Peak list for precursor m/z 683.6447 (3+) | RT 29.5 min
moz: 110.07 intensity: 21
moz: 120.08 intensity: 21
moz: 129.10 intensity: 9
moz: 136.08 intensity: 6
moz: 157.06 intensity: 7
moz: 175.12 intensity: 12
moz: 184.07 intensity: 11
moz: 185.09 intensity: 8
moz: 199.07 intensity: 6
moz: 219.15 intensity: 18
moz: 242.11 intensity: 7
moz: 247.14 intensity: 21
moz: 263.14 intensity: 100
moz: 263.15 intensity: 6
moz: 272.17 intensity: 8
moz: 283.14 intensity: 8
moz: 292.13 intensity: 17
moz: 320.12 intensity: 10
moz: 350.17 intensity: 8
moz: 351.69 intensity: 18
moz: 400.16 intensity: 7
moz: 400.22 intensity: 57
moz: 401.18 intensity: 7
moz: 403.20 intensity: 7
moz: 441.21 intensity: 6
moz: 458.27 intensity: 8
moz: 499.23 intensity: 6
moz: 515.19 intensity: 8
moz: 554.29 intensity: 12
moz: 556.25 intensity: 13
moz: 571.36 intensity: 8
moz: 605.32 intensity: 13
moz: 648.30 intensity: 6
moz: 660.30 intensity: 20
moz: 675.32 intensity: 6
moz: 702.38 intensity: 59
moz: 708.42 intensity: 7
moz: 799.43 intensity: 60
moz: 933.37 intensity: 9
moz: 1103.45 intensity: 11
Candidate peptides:
  (cam)-DFVHFDDTSEPPTETVR, probability 0.25
  D(cam)FVHFDDTSEPPTETVR, probability 0.10
The site of the modification is ambiguous.
Neutral mass: 2047.912 Da
Peak annotations under the best match: 110.07 imm. H, 120.08 imm. F, 175.12 y1, 219.15 int. FV-CO, 247.14 int. FV, 292.13 a2, 320.12 b2, 351.69 y6(2+), 400.16 int. HFD, 400.22 y7(2+), 401.18 b3-H2O, 499.23 int. VHFD, 515.19 int. HFDD, 556.25 b4, 605.32 y5, 702.38 y6, 799.43 y7, 933.37 b7, 1103.45 b9-H2O

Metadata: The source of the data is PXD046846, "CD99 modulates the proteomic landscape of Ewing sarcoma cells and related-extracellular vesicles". Sample organism: Homo sapiens. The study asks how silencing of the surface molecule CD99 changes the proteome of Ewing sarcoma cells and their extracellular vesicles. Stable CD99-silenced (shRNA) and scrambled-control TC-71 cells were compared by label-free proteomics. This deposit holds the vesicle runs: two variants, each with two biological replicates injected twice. Recorded for this sample: strain: TC-71; material: extracellular vesicles from cell culture medium; health: Ewing sarcoma; medium: IMDM with 10% vesicle-depleted fetal bovine serum; time: 24 h conditioning; extract: RIPA lysate, tryptic digest. Peptides were generated by digestion with trypsin. Spectra from Q Exactive.